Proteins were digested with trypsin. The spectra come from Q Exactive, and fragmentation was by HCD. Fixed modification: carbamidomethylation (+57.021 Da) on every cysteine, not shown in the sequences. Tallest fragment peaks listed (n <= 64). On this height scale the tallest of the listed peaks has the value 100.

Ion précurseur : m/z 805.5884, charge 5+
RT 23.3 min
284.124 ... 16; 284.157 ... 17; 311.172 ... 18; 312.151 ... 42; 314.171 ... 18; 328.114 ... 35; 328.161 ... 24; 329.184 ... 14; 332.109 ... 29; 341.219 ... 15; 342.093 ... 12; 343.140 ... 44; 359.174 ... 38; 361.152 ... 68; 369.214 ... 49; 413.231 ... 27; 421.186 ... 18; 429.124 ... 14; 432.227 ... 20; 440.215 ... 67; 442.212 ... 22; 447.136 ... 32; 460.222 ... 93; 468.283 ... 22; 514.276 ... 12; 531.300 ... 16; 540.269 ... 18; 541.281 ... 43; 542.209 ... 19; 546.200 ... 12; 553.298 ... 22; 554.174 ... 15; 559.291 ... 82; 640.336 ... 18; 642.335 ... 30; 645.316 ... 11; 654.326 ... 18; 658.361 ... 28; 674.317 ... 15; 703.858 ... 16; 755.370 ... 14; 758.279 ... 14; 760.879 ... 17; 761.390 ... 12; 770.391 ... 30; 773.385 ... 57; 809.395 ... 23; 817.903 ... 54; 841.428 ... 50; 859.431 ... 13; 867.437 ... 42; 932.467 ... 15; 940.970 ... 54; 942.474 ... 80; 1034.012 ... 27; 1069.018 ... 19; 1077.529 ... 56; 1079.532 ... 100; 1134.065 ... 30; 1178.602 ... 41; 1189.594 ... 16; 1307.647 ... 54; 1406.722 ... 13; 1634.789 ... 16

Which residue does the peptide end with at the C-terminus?
R (arginine).

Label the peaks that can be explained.
541.281 (y_4); 642.335 (y_5); 770.391 (y_6); 841.428 (y_7); 942.474 (y_8); 1079.532 (y_9); 540.269 (y_9++); 1178.602 (y_10); 1307.647 (y_11); 654.326 (y_11++); 1406.722 (y_12); 703.858 (y_12++); 760.879 (y_13++); 1634.789 (y_14); 817.903 (y_14++); 867.437 (y_15++); 940.970 (y_16++); 1034.012 (y_17++); 1077.529 (y_18++); 1134.065 (y_19++); 361.152 (b_3); 460.222 (b_4); 559.291 (b_5); 658.361 (b_6); 773.385 (b_7); 645.316 (y_11-H2O++); 809.395 (y_14-NH3++); 932.467 (y_16-NH3++); 1069.018 (y_18-NH3++); 1189.594 (y_20-NH3++); 343.140 (b_3-H2O); 442.212 (b_4-H2O); 755.370 (b_7-H2O); 432.227 (a_4); 311.172 (internal-QIS-H2O); 314.171 (internal-VVD); 328.114 (internal-DDP); 328.161 (internal-VNN); 329.184 (internal-QIS); 332.109 (internal-SED); 341.219 (internal-VQI); 359.174 (internal-CVV); 421.186 (internal-SWF); 440.215 (internal-PDVQ); 447.136 (internal-SEDD); 553.298 (internal-PDVQI)

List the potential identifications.
VTCVVVDVSEDDPDVQISWFVNNVEVHTAQTQTHR [near certain, 99%]

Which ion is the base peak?
m/z 1079.532 represents y_9, namely the last 9 residues (HTAQTQTHR), charge 1+.

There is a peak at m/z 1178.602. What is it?
m/z 1178.602: y_10, the last 10 residues (VHTAQTQTHR), charge 1+.

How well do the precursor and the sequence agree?
From the calculated m/z, 805.5886, an error of -0.3 ppm follows.